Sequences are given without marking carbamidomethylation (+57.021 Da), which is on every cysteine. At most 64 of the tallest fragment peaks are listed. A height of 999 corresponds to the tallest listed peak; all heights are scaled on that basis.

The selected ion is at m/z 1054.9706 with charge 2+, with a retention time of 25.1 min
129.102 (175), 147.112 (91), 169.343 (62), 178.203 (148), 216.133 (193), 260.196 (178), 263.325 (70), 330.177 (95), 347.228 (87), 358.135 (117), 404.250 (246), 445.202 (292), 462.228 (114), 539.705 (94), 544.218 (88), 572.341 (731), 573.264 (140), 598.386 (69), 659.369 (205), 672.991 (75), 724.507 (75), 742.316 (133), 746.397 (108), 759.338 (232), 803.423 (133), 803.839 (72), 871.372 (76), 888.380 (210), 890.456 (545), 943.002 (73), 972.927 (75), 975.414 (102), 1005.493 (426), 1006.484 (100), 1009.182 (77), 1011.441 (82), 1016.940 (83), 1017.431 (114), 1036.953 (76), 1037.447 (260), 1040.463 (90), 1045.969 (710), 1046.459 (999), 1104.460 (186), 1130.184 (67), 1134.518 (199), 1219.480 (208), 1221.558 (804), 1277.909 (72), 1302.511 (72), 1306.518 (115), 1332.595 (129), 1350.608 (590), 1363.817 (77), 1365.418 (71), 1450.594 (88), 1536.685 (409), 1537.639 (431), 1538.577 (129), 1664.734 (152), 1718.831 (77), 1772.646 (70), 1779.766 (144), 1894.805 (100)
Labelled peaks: 147.112 (y1), 260.196 (y2), 347.228 (y3), 404.250 (y4), 572.341 (y6), 659.369 (y7), 746.397 (y8), 803.423 (y9), 890.456 (y10), 1005.493 (y11), 1134.518 (y12), 1221.558 (y13), 1350.608 (y14), 1536.685 (y15), 1664.734 (y16), 1779.766 (y17), 1011.441 (y19++), 216.133 (b2), 330.177 (b3), 445.202 (b4), 573.264 (b5), 759.338 (b6), 888.380 (b7), 975.414 (b8), 1104.460 (b9), 1219.480 (b10), 1306.518 (b11), 129.102 (y1-H2O), 1332.595 (y14-H2O), 742.316 (b6-NH3), 972.927 (b19-H2O++), 1045.969 (prec-H2O++), 1046.459 (prec-NH3++), 358.135 (int(NDQ))
Candidate: SKNDQWESEDSGSSPAGSLK (almost certain)
Molecular formula: C86H133N25O37; Share of listed intensity explained: 75%; Bonds covered: 18 of 19; Precursor neutral mass: 2107.927 Da; Stretches of unproven order: P15-A16

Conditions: Sample details: run type: standard. Fragmentation = HCD. Origin: chemical peptide synthesis.